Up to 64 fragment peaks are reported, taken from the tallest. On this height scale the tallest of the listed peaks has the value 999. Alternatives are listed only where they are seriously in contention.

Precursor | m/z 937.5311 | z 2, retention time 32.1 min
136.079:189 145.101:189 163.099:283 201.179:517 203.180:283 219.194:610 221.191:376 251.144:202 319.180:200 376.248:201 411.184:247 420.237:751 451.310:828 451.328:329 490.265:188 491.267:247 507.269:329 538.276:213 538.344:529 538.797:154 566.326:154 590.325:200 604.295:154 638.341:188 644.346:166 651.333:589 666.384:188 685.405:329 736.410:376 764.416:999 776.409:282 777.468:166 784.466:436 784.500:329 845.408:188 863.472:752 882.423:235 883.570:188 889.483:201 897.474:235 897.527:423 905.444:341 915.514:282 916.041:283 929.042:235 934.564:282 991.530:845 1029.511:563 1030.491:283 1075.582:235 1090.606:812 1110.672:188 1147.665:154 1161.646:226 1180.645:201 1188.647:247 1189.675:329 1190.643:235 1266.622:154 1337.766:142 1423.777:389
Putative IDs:
- (itraq8)-DSSGIVQVVFSK(itraq8) | 90%
Monoisotopic mass: 1873.0770 Da | Mass error: -15.7 ppm | Intensity explained: 42% | Cleavages seen: 10 of 11 | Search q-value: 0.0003 | Protein match: Asparagine--tRNA ligase (asnS, A0A097QV17) | Residues: 41-52 | Organism: Thermococcus eurythermalis | Residues whose order the peaks leave open: S3-G4
Peaks accounted for: b1 (420.237), y1 (451.310), b2 (507.269), y2 (538.344), b4 (651.333), a5 (736.410), b5 (764.416), y4 (784.500), b6 (863.472), y5 (883.570), precursor-NH3^2+ (929.042), b7 (991.530), b8 (1090.606), y7 (1110.672), b9 (1189.675), b11 (1423.777)

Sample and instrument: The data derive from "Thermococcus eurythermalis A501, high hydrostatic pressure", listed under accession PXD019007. This sample is of Thermococcus eurythermalis origin. Conditions of this sample: strain: A501; material: cells; medium: Thermococcales rich medium; genome: CP008887-CP008888. For digestion, trypsin was used. The instrument used was TripleTOF 5600.